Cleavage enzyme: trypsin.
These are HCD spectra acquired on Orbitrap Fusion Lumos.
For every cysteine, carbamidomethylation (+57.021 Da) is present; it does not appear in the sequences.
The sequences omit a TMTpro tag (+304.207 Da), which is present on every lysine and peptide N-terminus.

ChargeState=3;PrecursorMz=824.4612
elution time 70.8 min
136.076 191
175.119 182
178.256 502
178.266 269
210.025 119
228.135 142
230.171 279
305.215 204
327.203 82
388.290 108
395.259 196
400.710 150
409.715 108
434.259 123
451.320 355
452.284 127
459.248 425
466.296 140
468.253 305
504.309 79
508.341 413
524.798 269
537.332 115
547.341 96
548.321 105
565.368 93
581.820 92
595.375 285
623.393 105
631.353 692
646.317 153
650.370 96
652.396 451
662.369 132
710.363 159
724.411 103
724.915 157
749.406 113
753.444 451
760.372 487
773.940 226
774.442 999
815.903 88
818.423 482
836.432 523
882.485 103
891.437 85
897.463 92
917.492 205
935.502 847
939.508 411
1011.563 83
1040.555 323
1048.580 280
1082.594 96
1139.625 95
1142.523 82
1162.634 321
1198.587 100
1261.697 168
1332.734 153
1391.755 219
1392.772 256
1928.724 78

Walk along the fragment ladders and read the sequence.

Precursor neutral mass is 2470.362 Da (m/z 824.4612, charge state 3+).

y ladder from the C-terminus, baseline water + proton = 19.018:
y1 451.320: +432.302 = K(+304.21)
y2 508.341: +57.021 = G
y3 595.375: +87.034 = S
y4 652.396: +57.021 = G
y5 753.444: +101.048 = T
y6 882.485: +129.041 = E
y7 939.508: +57.023 = G
y8 1040.555: +101.047 = T
y9 1139.625: +99.070 = V
Between the last y ion and the whole peptide (MH+): 1331.74 = a gap, left open

b series, N-terminal residue first, counted from a proton (1.007):
b1 434.259: +433.252 = E with the terminal +304.21
b2 547.341: +113.082 = L/I
b3 662.369: +115.028 = D
b4 749.406: +87.037 = S
b5 836.432: +87.026 = S
b6 935.502: +99.070 = V
b7 1048.580: +113.078 = L/I
b8 1162.634: +114.054 = N
b9 1261.697: +99.063 = V
b10 1332.734: +71.037 = A

Peptide: EIDSSVLNVAVTGETGSGK | calculated mass: 2470.341 Da. These steps cannot tell L from I.

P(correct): 90%
What each peak is:
228.14	int. LN
305.22	tag ion
327.20	int. VLN
434.26	b1
451.32	y1
508.34	y2
547.34	b2
595.38	y3
652.40	y4
662.37	b3
749.41	b4
753.44	y5
818.42	b5-H2O
836.43	b5
882.49	y6
917.49	b6-H2O
935.50	b6
939.51	y7
1040.56	y8
1048.58	b7
1139.63	y9
1162.63	b8
1261.70	b9
1332.73	b10